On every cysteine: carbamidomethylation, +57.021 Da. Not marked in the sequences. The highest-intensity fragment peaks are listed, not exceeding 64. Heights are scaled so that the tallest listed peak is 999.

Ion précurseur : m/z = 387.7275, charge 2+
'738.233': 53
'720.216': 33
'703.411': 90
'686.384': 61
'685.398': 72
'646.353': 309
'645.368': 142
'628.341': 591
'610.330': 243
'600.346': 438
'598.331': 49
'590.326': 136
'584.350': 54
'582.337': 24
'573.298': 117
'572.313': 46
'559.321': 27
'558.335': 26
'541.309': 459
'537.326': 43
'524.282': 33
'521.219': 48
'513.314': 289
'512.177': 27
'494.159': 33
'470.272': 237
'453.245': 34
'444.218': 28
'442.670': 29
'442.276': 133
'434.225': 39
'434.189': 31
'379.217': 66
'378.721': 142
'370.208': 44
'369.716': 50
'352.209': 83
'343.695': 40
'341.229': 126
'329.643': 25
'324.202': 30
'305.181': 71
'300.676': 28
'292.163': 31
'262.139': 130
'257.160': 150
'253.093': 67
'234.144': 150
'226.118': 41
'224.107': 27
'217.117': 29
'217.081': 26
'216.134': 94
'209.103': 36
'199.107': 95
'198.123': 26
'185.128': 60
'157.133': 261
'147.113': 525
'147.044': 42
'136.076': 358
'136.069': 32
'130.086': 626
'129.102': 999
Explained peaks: {"y1-H2O": 129.102, "y1-NH3": 130.086, "y1": 147.113, "a2": 157.133, "b2": 185.128, "y4-NH3^2": 209.103, "y2-H2O": 216.134, "y2-NH3": 217.117, "y2": 234.144, "y3": 305.181, "b3-NH3": 324.202, "b3": 341.229, "y6-NH3^2": 343.695, "y6^2": 352.209, "precursor-H2O^2": 378.721, "precursor-NH3^2": 379.217, "y4": 434.225, "a4": 442.276, "internal-REAS": 444.218, "b4-NH3": 453.245, "b4": 470.272, "a5": 513.314, "b5-NH3": 524.282, "b5": 541.309, "y5-H2O": 572.313, "y5-NH3": 573.298, "y5": 590.326, "a6": 600.346, "b6-H2O": 610.330, "b6": 628.341, "y6-H2O": 685.398, "y6-NH3": 686.384, "y6": 703.411}
Candidate: ALREASK (almost certain)
PTMs: none
Elemental formula: C32H59N11O11
Theoretical neutral mass: 773.4396 Da
Explained intensity: 75%
Cleavages seen: 6 of 6
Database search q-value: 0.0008
Source protein: Transcription initiation factor TFIID subunit 5 (LOC113506436, A0A7E5WY38)
Position in protein: 296-302
Order not fixed by the main ion series: none

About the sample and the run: Organism(s): Trichoplusia ni. Sample details: strain: High Five cells; material: purified recombinant human UBR4/KCMF1/CALM1 complex with copurified insect proteins; extract: HisTrap affinity and size-exclusion purification. Proteolysis was carried out with trypsin. Peptides were fragmented with HCD and the spectra were recorded on Orbitrap Exploris 480.